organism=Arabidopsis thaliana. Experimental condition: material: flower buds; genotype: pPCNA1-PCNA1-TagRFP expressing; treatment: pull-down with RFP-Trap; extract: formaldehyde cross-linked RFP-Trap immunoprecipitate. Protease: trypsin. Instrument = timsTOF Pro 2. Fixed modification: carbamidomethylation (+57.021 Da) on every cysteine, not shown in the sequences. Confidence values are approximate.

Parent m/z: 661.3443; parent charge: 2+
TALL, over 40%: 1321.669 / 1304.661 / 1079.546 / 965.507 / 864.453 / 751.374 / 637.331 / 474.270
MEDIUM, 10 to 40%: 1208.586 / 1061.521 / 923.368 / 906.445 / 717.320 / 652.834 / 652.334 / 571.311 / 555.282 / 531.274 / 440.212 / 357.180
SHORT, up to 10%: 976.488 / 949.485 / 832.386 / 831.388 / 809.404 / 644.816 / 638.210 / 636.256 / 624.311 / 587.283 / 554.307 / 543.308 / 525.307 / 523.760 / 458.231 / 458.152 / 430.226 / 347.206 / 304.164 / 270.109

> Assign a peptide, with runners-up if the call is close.
LENTLNYGLER
Probability: 99%

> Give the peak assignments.
- 304.164: y2
- 357.180: b3
- 440.212: b4-18
- 458.231: b4
- 474.270: y4
- 531.274: y9-18(2+)
- 571.311: b5
- 637.331: y5
- 652.334: prec-18(2+)
- 652.834: prec-17(2+)
- 751.374: y6
- 831.388: b7-17
- 864.453: y7
- 965.507: y8
- 1061.521: y9-18
- 1079.546: y9
- 1208.586: y10
- 1321.669: prec

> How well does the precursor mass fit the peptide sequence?
Expected m/z 661.3410; deviation +5.0 ppm.

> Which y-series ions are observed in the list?
y2, y4, y5, y6, y7, y8, y9 and y10.